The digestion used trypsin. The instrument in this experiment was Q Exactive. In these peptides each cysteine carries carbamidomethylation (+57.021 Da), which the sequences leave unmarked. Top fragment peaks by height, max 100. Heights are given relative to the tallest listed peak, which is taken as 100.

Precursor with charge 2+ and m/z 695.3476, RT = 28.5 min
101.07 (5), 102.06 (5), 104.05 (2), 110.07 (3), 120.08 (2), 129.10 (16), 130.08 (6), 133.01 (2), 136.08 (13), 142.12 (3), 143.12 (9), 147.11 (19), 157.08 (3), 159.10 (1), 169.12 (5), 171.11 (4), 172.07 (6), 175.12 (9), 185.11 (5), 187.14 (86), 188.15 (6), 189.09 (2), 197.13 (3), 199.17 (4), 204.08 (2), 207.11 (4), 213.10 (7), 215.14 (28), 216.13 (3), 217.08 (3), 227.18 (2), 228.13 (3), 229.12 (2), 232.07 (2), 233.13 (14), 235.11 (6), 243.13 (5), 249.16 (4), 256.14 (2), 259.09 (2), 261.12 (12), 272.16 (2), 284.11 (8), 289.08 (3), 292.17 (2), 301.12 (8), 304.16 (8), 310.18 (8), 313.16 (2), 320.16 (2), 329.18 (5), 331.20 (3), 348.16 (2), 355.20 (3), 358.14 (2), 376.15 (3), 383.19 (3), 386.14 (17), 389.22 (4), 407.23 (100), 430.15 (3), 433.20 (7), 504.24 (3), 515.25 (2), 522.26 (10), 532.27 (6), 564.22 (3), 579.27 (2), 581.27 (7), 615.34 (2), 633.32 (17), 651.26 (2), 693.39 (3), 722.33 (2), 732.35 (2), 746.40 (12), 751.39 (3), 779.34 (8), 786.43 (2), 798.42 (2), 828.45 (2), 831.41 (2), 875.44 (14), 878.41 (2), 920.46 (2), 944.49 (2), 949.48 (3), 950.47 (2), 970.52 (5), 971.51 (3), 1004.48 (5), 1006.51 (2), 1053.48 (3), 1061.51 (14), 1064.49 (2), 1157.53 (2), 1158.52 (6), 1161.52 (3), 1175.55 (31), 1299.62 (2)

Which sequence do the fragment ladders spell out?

The precursor is at m/z 695.3476, its charge is 2+, and its neutral mass is 1388.681 Da.

y series, C-terminal residue first, counted from water plus a proton (19.018):
y1 175.12: +156.10 = R
y2 304.16: +129.04 = E
y3 433.20: +129.04 = E
y4 532.27: +99.07 = V
y5 633.32: +101.05 = T
y6 746.40: +113.08 = L/I
y7 875.44: +129.04 = E
y8 1004.48: +129.04 = E
y9 1061.51: +57.03 = G
y10 1175.55: +114.04 = N
Beyond the last y ion, up to the whole peptide (MH+): 214.14 = perhaps L/I + T (order unknown)

b series, N-terminal end first, starting from the mass of a proton (1.007):
b2 215.14: +214.13 = perhaps L/I + T (order unknown)
b3 329.18: +114.04 = N
b? 515.25: +186.07 = perhaps W, or A + D, or E + G (order unknown)

Partial sequence: (214.13 Da)NGEELTVEER. Any L could be I.

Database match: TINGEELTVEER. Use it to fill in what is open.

Gap 214.13 -> TI (214.132)
Total: 1388.678 Da calculated, 1388.681 Da from the precursor.

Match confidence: 99%
Fragment assignments: 187.14 is a2 | 1175.55 is y10 | 215.14 is b2 | 633.32 is y5 | 875.44 is y7 | 1061.51 is y9 | 746.40 is y6 | 522.26 is y9-H2O++ | 175.12 is y1 | 304.16 is y2 | 433.20 is y3 | 1158.52 is y10-NH3 | 532.27 is y4 | 329.18 is b3 | 102.06 is immonium E | 1004.48 is y8 | 197.13 is b2-H2O | 430.15 is internal NGEE | 515.25 is b5 | 579.27 is y10-H2O++ | 1157.53 is y10-H2O
Probable co-eluting peptide: LLPDAVGTTCGQR (2+), giving 227.18 is b2 | 722.33 is y6 | 779.34 is y7 | 878.41 is y8 | 1161.52 is y11